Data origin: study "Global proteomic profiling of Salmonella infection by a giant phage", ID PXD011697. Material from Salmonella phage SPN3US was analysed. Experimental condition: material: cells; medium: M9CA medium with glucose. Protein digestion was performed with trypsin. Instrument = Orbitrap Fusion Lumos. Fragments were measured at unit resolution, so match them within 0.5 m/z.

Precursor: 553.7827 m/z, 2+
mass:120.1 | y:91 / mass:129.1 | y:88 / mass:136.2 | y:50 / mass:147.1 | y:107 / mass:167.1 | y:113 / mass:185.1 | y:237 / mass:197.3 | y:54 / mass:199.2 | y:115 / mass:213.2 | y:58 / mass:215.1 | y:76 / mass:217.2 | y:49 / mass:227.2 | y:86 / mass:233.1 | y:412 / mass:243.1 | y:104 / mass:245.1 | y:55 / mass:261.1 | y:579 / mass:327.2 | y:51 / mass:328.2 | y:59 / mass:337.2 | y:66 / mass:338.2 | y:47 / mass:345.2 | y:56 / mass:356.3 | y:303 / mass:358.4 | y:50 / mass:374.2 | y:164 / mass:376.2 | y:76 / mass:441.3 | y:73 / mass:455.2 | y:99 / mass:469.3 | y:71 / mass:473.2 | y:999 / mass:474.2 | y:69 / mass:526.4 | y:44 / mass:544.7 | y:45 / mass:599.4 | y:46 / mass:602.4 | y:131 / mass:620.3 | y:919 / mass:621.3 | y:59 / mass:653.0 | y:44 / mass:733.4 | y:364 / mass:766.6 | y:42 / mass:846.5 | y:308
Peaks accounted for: y1 at 147.1; y4 at 376.2; y5 at 473.2; y6 at 620.3; y7 at 733.4; y8 at 846.5; b3 at 374.2; y1-H2O at 129.1; y5-H2O at 455.2; y6-H2O at 602.4; b3-H2O at 356.3; b4-H2O at 469.3; a2 at 233.1; b2-H2O or y3-H2O at 243.1; y3 or b2 at 261.1; precursor-H2O^2 at 544.7; imm(F) at 120.1; y5+i at 474.2; y6+i at 621.3
Peptide call: EMLLFPDGGK
Probability correct: 0.99
Lower-ranked matches: -
Mass error: +2.8 ppm
Matched intensity: 77%
Cleavages seen: 6 of 9
Protein: Putative tail sheath protein (SPN3US_0256, G5DEZ9)
Taxon: Salmonella phage
Observed mass: 1105.551 Da
Order taken from the database: E1-M2, D7-G9